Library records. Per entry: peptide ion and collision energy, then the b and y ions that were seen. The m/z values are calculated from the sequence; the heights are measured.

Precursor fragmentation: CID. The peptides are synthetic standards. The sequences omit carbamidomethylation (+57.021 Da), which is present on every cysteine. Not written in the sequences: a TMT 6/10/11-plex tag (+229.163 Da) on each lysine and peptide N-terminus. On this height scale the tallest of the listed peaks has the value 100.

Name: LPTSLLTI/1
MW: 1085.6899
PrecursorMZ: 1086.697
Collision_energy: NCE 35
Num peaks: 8
343.25 10 b1
440.31 1 b2
541.35 5 b3
628.39 17 b4
741.47 46 b5
744.45 100 y7
854.55 65 b6
955.60 72 b7

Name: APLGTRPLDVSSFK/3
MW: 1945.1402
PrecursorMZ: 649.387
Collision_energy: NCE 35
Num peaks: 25
188.64 1 y1²⁺
301.21 18 b1
376.28 6 y1
413.26 21 b6²⁺
511.34 5 b3
518.33 3 b8²⁺
523.34 7 y2
561.32 1 y8²⁺
568.37 5 b4
575.84 100 b9²⁺
610.38 9 y3
625.38 7 b10²⁺
639.37 5 y9²⁺
668.89 2 b11²⁺
669.41 4 b5
689.90 1 y10²⁺
697.41 14 y4
712.41 3 b12²⁺
718.41 3 y11²⁺
785.94 4 b13²⁺
796.48 63 y5
823.48 63 y13²⁺
825.51 1 b6
911.50 4 y6
1121.64 10 y8

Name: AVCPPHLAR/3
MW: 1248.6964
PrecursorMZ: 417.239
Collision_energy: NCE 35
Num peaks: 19
175.12 10 y1
246.16 10 y2
248.65 22 y4²⁺
297.18 12 y5²⁺
301.21 15 b1
345.71 51 y6²⁺
359.24 44 y3
400.28 56 b2
425.72 4 y7²⁺
446.24 20 b6²⁺
475.26 3 y8²⁺
496.30 53 y4
502.78 9 b7²⁺
538.30 8 b8²⁺
560.31 100 b3
593.35 75 y5
657.36 2 b4
690.40 34 y6
850.44 2 y7

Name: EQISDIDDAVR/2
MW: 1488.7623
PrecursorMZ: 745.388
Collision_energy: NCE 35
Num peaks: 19
274.19 1 y2
345.22 45 y3
359.21 18 b1
460.25 73 y4
487.27 21 b2
575.28 5 y5
600.36 21 b3
687.39 9 b4
688.36 86 y6
802.41 100 b5
803.39 21 y7
890.42 20 y8
915.50 10 b6
1003.51 14 y9
1030.53 80 b7
1131.56 13 y10
1145.55 76 b8
1216.59 16 b9
1315.66 16 b10

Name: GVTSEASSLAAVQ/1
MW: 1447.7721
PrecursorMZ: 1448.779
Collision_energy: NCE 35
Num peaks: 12
487.31 2 b3
574.34 3 b4
675.37 3 y7
703.38 16 b5
746.40 1 y8
774.42 15 b6
861.45 16 b7
948.48 22 b8
1061.57 33 b9
1132.60 77 b10
1203.64 100 b11
1302.71 88 b12